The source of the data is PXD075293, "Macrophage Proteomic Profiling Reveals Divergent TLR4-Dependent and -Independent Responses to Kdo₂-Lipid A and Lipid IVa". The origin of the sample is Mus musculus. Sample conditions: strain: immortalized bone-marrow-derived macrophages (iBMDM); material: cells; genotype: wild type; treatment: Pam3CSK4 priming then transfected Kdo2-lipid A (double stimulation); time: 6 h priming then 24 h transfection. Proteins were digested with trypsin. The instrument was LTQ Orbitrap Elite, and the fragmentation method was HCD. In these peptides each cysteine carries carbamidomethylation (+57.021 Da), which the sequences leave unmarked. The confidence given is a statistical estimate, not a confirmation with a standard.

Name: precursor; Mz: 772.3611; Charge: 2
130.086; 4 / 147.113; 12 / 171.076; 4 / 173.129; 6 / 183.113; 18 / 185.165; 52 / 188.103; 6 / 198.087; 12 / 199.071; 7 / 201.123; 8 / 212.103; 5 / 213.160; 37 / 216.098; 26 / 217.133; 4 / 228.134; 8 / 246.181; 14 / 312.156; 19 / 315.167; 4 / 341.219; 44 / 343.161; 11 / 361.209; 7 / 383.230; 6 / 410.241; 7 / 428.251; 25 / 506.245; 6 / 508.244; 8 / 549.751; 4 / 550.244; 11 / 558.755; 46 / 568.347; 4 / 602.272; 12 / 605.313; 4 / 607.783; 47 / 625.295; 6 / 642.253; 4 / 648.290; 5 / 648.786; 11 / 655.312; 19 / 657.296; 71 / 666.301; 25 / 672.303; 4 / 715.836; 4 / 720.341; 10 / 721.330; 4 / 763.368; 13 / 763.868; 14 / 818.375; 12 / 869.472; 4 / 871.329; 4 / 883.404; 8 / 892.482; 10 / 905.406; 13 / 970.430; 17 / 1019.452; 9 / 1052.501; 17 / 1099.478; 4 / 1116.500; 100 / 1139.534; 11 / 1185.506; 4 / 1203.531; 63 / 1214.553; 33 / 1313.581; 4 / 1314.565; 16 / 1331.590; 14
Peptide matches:
* VTEPFSYDVTEEK (0.99)
Modifications: none
Molecular formula: C69H102N14O26
Cleavages seen: 9 of 12
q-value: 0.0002
Source protein: Pyrin and HIN domain-containing protein 1 (Pyhin1, Q8BV49)
Residues: 242-254
Species: Mus musculus
Precursor neutral mass: 1542.708 Da
Order not fixed by the main ion series: V1-T2, P4-F5
Interpreted peaks:
130.086; 4 y1-NH3+ / 147.113; 12 y1+ / 171.076; 4 none / 173.129; 6 a2+ / 183.113; 18 b2-H2O+ / 185.165; 52 none / 188.103; 6 none / 198.087; 12 none / 199.071; 7 none / 201.123; 8 b2+ / 212.103; 5 none / 213.160; 37 none / 216.098; 26 none / 217.133; 4 none / 228.134; 8 none / 246.181; 14 none / 312.156; 19 b3-H2O+ / 315.167; 4 none / 341.219; 44 none / 343.161; 11 none / 361.209; 7 none / 383.230; 6 none / 410.241; 7 none / 428.251; 25 none / 506.245; 6 y4+ / 508.244; 8 none / 549.751; 4 none / 550.244; 11 none / 558.755; 46 none / 568.347; 4 none / 602.272; 12 none / 605.313; 4 y5+ / 607.783; 47 y10++ / 625.295; 6 none / 642.253; 4 none / 648.290; 5 none / 648.786; 11 none / 655.312; 19 none / 657.296; 71 none / 666.301; 25 none / 672.303; 4 y11++ / 715.836; 4 none / 720.341; 10 y6+ / 721.330; 4 none / 763.368; 13 none / 763.868; 14 none / 818.375; 12 none / 869.472; 4 none / 871.329; 4 none / 883.404; 8 y7+ / 892.482; 10 none / 905.406; 13 none / 970.430; 17 y8+ / 1019.452; 9 none / 1052.501; 17 none / 1099.478; 4 none / 1116.500; 100 none / 1139.534; 11 b10+ / 1185.506; 4 none / 1203.531; 63 none / 1214.553; 33 y10+ / 1313.581; 4 none / 1314.565; 16 none / 1331.590; 14 none